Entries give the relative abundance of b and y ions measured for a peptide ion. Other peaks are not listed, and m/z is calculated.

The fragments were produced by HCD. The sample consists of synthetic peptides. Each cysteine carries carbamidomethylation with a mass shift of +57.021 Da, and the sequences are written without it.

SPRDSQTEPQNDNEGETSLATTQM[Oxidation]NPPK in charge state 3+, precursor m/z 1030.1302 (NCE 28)
147.113 2 y1
185.092 1 b2
244.166 8 y2
341.218 37 y3
455.261 6 y4
543.252 2 b5
602.297 5 y5
602.306 5 y11++
671.311 8 b6
678.295 2 b12++
730.355 6 y6
735.316 2 b13++
772.358 9 b7
799.838 5 b14++
828.348 3 b15++
831.403 13 y7
892.870 3 b16++
901.401 100 b8
932.451 25 y8
943.393 3 b17++
986.909 3 b18++
998.454 3 b9
1003.488 31 y9
1043.451 2 b19++
1078.970 2 b20++
1094.495 11 y20++
1116.572 10 y10
1126.512 9 b10
1203.604 13 y11
1304.651 11 y12
1355.582 5 b12
1433.694 2 y13
1469.625 3 b13
1490.716 8 y14
1598.668 3 b14
1619.758 2 y15
1733.801 1 y16

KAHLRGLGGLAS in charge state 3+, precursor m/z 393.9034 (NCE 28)
106.050 42 y1
177.087 11 y2
200.139 2 b2
337.198 1 b3
388.748 4 b7++
417.259 1 b8++
445.770 41 b9++
502.312 100 b10++
517.298 3 y6
537.830 61 b11++
606.383 1 b5
776.489 1 b7
890.532 6 b9
1003.616 3 b10

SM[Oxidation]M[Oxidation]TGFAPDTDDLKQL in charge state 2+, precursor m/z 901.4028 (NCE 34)
132.102 5 y1
235.075 100 b2
260.160 28 y2
382.110 33 b3
388.255 52 y3
483.158 13 b4
501.340 21 y4
540.179 7 b5
616.366 14 y5
731.393 5 y6
758.285 6 b7
832.441 16 y7
1044.521 69 y9
1115.558 22 y10
1262.626 5 y11
1319.648 11 y12
1420.695 11 y13
1567.731 4 y14

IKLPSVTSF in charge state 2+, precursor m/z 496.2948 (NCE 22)
166.086 71 y1
242.186 75 b2
253.118 100 y2
270.181 14 b5++
319.715 1 b6++
354.166 39 y3
355.270 36 b3
370.239 8 b7++
413.755 14 b8++
439.753 1 y8++
452.323 6 b4
453.234 3 y4
539.355 4 b5
540.266 11 y5
637.319 66 y6
638.424 45 b6
739.471 59 b7
750.403 91 y7
826.503 46 b8
878.498 24 y8

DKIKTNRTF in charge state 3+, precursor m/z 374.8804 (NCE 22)
166.086 5 y1
243.158 1 b4++
244.129 8 b2
267.134 1 y2
293.682 2 b5++
319.666 6 y5++
357.213 6 b3
383.714 21 y6++
423.235 4 y3
428.754 2 b7++
440.256 100 y7++
479.277 5 b8++
485.308 4 b4
504.303 14 y8++
537.278 14 y4
638.326 25 y5
766.421 4 y6

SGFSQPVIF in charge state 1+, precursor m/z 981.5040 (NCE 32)
145.061 5 b2
166.086 4 y1
279.170 100 y2
292.129 70 b3
378.239 3 y3
379.161 37 b4
475.292 96 y4
507.220 33 b5
604.273 12 b6
703.341 22 b7
816.425 9 b8

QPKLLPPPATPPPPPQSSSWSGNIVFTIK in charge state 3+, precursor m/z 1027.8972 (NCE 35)
147.113 35 y1
226.119 17 b2
260.197 25 y2
354.214 7 b3
361.245 35 y3
387.747 9 b7++
436.274 13 b8++
467.298 12 b4
508.313 38 y4
580.382 28 b5
607.381 24 y5
774.487 9 b7
825.928 10 y15++
874.454 100 y16++
922.981 76 y17++
971.507 44 y18++
978.562 17 y9
1020.033 22 y19++
1043.625 34 b10
1164.641 10 y10
1425.737 17 y13
1650.849 24 y15
1747.901 21 y16
1844.954 16 y17

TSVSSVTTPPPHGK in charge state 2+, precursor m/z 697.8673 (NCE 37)
147.113 1 y1
189.087 14 b2
204.134 5 y2
288.155 4 b3
341.193 6 y3
375.187 5 b4
438.246 15 y4
535.299 39 y5
632.352 100 y6
733.399 10 y7
834.447 14 y8
933.515 7 y9
1020.547 7 y10
1107.579 10 y11

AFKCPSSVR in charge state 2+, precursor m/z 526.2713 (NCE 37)
175.119 34 y1
219.113 3 b2
347.208 3 b3
353.171 4 y6++
361.219 2 y3
417.219 11 y7++
448.251 5 y4
507.238 12 b4
545.304 100 y5
705.335 69 y6
833.430 25 y7

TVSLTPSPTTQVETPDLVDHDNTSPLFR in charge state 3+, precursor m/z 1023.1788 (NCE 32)
175.119 17 y1
201.123 100 b2
288.155 52 b3
322.187 6 y2
401.239 14 b4
435.271 3 y3
502.287 27 b5
532.324 29 y4
543.770 13 y9++
601.283 10 y10++
619.356 17 y5
650.818 6 y11++
707.360 12 y12++
720.404 10 y6
813.400 47 y14++
834.447 46 y7
863.923 27 y15++
928.445 21 y16++
949.474 26 y8
977.979 29 y17++
1042.008 10 y18++
1086.533 66 y9
1092.532 28 y19++
1143.056 6 y20++
1174.566 4 b22++
1191.582 72 y21++
1201.560 40 y10
1235.098 18 y22++
1283.625 97 y23++
1300.628 14 y11
1334.148 12 y24++
1413.712 20 y12
1434.207 3 y26++
1528.739 5 y13
1625.792 70 y14
1726.839 25 y15
1855.882 26 y16
1954.950 10 y17

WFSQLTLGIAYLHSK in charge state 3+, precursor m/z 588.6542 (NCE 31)
147.113 4 y1
186.106 1 y3++
234.145 8 y2
324.179 5 y5++
334.155 13 b2
359.698 12 y6++
371.204 38 y3
416.240 5 y7++
444.751 8 y8++
484.288 25 y4
501.293 6 y9++
549.246 7 b4
551.816 3 y10++
608.358 4 y11++
647.351 49 y5
662.330 7 b5
672.388 4 y12++
715.904 9 y13++
718.388 100 y6
763.377 6 b6
789.438 4 y14++
831.472 21 y7
876.461 1 b7
888.494 86 y8
933.483 7 b8
1001.578 29 y9
1046.567 1 b9
1102.625 23 y10
1117.604 1 b10
1215.710 10 y11

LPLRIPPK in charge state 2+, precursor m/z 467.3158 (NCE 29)
147.113 7 y1
211.144 6 b2
240.668 1 b4++
244.166 12 y2
297.210 9 b5++
341.218 25 y3
345.737 22 b6++
394.263 3 b7++
410.774 100 y7++
454.302 3 y4
480.329 20 b4
593.413 31 b5
610.404 5 y5
690.466 4 b6
723.488 18 y6
820.540 30 y7

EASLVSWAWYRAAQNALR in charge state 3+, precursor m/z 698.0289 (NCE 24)
175.119 1 y1
201.087 4 b2
288.119 4 b3
288.203 1 y2
401.203 4 b4
450.262 2 y8++
473.283 1 y4
500.271 3 b5
531.794 4 y9++
587.304 1 b6
601.342 1 y5
624.833 9 y10++
660.352 15 y11++
672.379 1 y6
743.416 1 y7
746.373 1 b13++
753.392 20 y12++
796.908 100 y13++
846.442 46 y14++
902.984 7 y15++
946.500 19 y16++
982.018 1 y17++